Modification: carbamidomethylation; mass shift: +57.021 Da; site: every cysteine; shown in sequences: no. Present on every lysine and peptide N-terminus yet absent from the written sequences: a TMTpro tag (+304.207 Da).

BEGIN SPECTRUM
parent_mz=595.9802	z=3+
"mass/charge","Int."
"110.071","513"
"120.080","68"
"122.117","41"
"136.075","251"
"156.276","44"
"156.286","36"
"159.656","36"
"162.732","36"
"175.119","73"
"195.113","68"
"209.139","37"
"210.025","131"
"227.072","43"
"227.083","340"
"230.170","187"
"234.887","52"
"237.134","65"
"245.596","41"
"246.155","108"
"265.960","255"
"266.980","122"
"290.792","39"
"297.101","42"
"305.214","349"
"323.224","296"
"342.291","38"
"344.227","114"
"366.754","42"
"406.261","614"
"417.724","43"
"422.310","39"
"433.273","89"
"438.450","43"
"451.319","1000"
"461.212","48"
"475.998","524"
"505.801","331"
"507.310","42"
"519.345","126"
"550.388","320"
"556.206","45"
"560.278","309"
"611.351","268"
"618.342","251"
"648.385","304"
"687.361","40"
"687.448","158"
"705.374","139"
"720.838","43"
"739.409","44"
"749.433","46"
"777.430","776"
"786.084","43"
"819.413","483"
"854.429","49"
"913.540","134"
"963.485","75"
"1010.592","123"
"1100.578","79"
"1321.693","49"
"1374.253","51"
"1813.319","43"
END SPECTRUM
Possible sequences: {"TPDSNLDQCK": "99%"}
Intensity explained: 32% | Source protein: High affinity cationic amino acid transporter 1 (Slc7a1, P30823) | Taxon: Rattus norvegicus | Residues whose order the peaks leave open: P2-D3
What each peak is: 451.319: y1, 406.261: b1, 819.413: b5, 305.214: cleaved tag, 611.351: y2, 618.342: b3, 705.374: b4, 854.429: y4, 739.409: y3, 687.361: b4-H2O

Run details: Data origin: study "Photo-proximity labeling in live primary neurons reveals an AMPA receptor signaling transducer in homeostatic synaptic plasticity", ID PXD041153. Taxonomy: Rattus norvegicus. Sample details: material: primary neurons. Digestion enzyme: trypsin. The instrument used was Orbitrap Exploris 480. Fragments with a clear isotope pattern were recalculated as singly charged ions.